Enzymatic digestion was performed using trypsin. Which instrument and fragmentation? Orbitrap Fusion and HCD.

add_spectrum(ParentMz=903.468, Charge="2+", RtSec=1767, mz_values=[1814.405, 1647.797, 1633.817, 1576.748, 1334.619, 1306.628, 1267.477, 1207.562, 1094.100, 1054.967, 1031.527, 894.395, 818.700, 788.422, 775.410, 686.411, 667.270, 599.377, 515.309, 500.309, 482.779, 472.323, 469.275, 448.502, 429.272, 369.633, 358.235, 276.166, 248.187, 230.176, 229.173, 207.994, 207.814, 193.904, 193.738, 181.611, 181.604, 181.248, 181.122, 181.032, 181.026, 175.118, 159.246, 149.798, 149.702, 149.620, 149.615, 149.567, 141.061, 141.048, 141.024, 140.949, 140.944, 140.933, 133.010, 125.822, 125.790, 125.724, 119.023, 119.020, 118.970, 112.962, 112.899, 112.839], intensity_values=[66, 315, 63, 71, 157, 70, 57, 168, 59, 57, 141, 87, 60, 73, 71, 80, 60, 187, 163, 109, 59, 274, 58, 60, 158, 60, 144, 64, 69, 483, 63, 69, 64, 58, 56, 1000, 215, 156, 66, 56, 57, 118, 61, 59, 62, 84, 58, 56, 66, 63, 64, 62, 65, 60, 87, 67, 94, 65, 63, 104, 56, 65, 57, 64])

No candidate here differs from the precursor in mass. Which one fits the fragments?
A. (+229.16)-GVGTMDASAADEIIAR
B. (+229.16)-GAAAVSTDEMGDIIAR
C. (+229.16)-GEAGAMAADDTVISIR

(+229.16)-GAAAVSTDEMGDIIAR, choice B.

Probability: 99%
Peak identities:
  175.118 y1
  472.323 y4
  775.410 y7
  1207.562 y11
  1306.628 y12
  358.235 b2
  429.272 b3
  500.309 b4
  599.377 b5
  686.411 b6
  1031.527 b9
  1334.619 b12